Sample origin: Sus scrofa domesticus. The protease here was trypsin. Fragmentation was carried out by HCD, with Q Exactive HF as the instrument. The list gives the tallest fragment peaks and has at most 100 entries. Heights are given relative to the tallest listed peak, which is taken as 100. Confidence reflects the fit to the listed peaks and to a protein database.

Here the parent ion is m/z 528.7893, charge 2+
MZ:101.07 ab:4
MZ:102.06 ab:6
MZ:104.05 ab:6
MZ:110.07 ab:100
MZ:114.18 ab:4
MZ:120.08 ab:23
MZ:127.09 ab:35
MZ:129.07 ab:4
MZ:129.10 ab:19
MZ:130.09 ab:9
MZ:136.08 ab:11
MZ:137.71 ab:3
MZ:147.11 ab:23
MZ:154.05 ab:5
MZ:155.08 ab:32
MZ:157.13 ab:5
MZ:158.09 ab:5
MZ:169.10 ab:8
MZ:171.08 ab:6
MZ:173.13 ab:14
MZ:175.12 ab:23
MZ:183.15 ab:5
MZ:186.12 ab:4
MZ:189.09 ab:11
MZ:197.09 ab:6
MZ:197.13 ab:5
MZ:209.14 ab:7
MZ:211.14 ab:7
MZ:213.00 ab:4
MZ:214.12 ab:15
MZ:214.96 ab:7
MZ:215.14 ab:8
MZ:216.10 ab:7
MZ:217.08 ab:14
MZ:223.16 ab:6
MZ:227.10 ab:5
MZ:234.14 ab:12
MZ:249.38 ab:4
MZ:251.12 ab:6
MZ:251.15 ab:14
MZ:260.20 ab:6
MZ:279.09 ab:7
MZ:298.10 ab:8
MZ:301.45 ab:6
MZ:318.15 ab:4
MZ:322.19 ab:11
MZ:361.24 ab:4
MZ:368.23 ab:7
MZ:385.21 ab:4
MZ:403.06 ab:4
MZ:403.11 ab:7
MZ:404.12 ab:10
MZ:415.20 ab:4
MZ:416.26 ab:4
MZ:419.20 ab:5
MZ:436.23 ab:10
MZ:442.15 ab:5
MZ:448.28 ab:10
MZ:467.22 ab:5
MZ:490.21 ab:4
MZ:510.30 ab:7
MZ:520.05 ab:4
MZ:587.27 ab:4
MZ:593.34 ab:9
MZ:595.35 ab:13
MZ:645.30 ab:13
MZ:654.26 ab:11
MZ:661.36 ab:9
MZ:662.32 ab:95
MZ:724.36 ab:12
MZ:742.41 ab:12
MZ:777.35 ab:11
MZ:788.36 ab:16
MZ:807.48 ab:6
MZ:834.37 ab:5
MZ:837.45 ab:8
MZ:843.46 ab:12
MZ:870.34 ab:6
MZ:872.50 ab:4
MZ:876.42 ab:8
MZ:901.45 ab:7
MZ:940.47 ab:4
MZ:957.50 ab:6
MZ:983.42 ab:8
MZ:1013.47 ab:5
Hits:
1. VNTFFSTLK, 0.99
Mods: none; Bonds covered: 8 of 8; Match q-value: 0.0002; Residues the ladder does not order: none
Peak identities: 147.11: y1 +K, 260.20: y2 +L, 361.24: y3 +T, 448.28: y4 +S, 595.35: y5 +F, 742.41: y6 +F, 843.46: y7 +T, 957.50: y8 +N, 214.12: b2 +VN, 129.10: y1-H2O, 130.09: y1-NH3, 940.47: y8-NH3, 197.09: b2-NH3, 186.12: a2, 120.08: imm F
Looks chimeric with: GPLM[Oxidation]MYISK (2+), giving 155.08: b2, 234.14: y2, 415.20: b4, 510.30: y4, 788.36: y6, 901.45: y7